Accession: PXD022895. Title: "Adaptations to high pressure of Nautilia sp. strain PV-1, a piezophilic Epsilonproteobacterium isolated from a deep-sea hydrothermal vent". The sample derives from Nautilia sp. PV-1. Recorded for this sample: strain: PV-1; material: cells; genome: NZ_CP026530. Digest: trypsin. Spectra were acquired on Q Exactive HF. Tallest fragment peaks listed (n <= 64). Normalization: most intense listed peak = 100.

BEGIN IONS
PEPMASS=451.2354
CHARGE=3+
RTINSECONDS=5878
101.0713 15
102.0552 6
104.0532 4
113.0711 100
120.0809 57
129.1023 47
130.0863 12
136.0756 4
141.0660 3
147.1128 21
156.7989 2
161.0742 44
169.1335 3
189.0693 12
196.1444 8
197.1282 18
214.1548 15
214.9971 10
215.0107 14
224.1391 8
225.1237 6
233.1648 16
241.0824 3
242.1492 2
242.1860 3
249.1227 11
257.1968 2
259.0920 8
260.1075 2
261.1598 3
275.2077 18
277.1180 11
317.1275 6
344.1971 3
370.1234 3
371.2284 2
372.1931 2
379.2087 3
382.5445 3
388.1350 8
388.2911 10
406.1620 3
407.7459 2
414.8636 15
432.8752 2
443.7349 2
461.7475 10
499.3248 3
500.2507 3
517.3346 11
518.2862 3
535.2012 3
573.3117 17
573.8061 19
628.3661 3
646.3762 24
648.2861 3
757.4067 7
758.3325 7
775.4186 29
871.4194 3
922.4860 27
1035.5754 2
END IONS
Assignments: 101.0713 (imm Q); 102.0552 (imm E); 104.0532 (imm M); 120.0809 (imm F); 129.1023 (y1-H2O); 130.0863 (y1-NH3); 147.1128 (y1); 161.0742 (a2); 189.0693 (b2); 214.1548 (internal QL-CO); 233.1648 (internal LF-CO); 241.0824 (internal EE-H2O); 242.1492 (internal QL); 242.1860 (internal LK); 249.1227 (internal FE-CO); 257.1968 (y2-H2O); 259.0920 (internal EE); 260.1075 (internal MQ); 261.1598 (internal LF); 275.2077 (y2); 277.1180 (internal FE); 317.1275 (b3); 370.1234 (internal EEE-H2O); 371.2284 (internal ELK); 379.2087 (y6-H2O^2+); 388.1350 (internal EEE); 388.2911 (y3); 406.1620 (internal FEE); 461.7475 (y7^2+); 499.3248 (y4-H2O); 517.3346 (y4); 518.2862 (y8^2+); 535.2012 (internal FEEE); 573.3117 (y9-H2O^2+); 573.8061 (y9-NH3^2+); 628.3661 (y5-H2O); 646.3762 (y5); 757.4067 (y6-H2O); 775.4186 (y6); 922.4860 (y7); 1035.5754 (y8)
Suggested sequence: GMQLFEEELKK
Match confidence: 0.99
Lower-ranked matches: none
Modifications: none | Monoisotopic mass: 1350.6853 Da | Error: -0.7 ppm | Bonds covered: 9 of 10 | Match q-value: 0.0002 | Source protein: Alanine--tRNA ligase (alaS, B9L7F6) | Position in protein: 361-371